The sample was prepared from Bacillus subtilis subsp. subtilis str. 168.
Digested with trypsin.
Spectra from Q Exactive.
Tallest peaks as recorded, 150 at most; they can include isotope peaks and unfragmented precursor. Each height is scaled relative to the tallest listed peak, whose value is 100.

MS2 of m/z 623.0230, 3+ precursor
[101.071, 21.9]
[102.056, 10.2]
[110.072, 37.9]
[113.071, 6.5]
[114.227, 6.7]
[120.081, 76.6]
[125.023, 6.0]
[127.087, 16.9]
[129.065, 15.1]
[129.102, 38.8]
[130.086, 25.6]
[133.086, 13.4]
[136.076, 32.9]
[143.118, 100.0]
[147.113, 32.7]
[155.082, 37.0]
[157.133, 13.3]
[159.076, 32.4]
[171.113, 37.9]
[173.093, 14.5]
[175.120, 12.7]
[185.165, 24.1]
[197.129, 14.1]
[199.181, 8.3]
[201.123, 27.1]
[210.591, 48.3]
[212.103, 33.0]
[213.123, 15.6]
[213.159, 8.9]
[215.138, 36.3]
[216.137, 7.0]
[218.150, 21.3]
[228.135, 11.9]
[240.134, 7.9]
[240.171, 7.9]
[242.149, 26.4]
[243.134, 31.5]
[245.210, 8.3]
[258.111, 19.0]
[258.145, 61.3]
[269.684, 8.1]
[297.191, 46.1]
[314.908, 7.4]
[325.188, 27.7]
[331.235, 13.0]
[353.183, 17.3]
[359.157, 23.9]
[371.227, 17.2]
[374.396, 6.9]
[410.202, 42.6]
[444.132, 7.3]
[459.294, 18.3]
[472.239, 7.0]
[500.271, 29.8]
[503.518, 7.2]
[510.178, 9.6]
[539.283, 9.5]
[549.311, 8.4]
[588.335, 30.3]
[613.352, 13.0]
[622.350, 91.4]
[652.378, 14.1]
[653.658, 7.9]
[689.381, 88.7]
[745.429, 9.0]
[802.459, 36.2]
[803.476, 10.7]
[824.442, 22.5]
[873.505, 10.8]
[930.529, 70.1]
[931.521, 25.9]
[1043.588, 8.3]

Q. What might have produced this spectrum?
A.
1. TGVIEIGPGIGALTEQLAK (prob. 0.99)

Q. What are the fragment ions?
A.
101.071: Imm-Q
102.056: Imm-E
129.102: y1-H2O+
130.086: y1-NH3+
147.113: y1+
159.076: b2+
201.123: y2-NH3+
212.103: int GPG
218.150: y2+
228.135: int GIG
240.134: b3-H2O+
242.149: int IGA
258.145: b3+
325.188: int IGPG
331.235: y3+
359.157: int TEQ
371.227: b4+
459.294: y4+
472.239: int LTEQ
500.271: b5+
588.335: y5+
613.352: b6+
689.381: y6+
802.459: y7+
824.442: b9+
873.505: y8+
930.529: y9+